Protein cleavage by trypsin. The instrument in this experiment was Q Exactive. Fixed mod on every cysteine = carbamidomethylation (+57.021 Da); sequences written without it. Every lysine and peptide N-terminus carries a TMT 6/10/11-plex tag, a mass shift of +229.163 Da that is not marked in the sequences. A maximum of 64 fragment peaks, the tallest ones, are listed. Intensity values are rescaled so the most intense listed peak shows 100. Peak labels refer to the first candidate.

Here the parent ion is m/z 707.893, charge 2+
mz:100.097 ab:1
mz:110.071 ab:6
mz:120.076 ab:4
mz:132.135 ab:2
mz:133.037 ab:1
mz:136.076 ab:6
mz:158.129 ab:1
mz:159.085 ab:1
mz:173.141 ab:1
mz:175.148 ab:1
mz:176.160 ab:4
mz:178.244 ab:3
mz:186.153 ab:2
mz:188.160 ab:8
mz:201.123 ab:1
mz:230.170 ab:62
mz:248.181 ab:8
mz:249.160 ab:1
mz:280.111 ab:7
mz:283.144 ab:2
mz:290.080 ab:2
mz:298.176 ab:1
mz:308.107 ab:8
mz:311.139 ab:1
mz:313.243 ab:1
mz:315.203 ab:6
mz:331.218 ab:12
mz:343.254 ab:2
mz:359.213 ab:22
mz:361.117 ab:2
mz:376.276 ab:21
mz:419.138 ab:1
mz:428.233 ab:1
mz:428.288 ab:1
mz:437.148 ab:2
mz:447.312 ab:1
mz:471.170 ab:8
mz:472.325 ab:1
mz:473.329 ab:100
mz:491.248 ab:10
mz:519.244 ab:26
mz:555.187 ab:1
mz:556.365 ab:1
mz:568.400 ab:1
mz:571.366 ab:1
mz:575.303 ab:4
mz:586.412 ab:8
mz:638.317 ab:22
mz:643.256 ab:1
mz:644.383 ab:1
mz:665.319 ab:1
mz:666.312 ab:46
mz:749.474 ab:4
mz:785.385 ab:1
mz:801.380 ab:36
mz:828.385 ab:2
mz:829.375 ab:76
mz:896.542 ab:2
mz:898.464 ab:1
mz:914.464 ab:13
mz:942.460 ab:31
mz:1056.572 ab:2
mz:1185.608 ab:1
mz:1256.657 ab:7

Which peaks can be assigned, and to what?
| m/z | ion |
|---|---|
| 473.33 | y(2) |
| 829.38 | b(4) |
| 230.17 | whole tag |
| 666.31 | b(3) |
| 801.38 | a(4) |
| 942.46 | b(5) |
| 519.24 | b(2) |
| 638.32 | a(3) |
| 359.21 | b(1) |
| 376.28 | y(1) |
| 914.46 | a(5) |
| 331.22 | a(1) |
| 491.25 | a(2) |
| 471.17 | internal CFY |
| 586.41 | y(3) |
| 308.11 | internal CF |
| 280.11 | internal CF-CO |
| 136.08 | Imm-Y |
| 749.47 | y(4) |
| 1056.57 | y(6) |
| 896.54 | y(5) |
| 283.14 | internal FY-CO |
| 311.14 | internal FY |
| 568.40 | y(3)-H2O |

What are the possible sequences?
1. ECFYIPK (almost certain, 99%)

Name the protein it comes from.
Kynureninase (KYNU, Q16719), residues 44 to 50.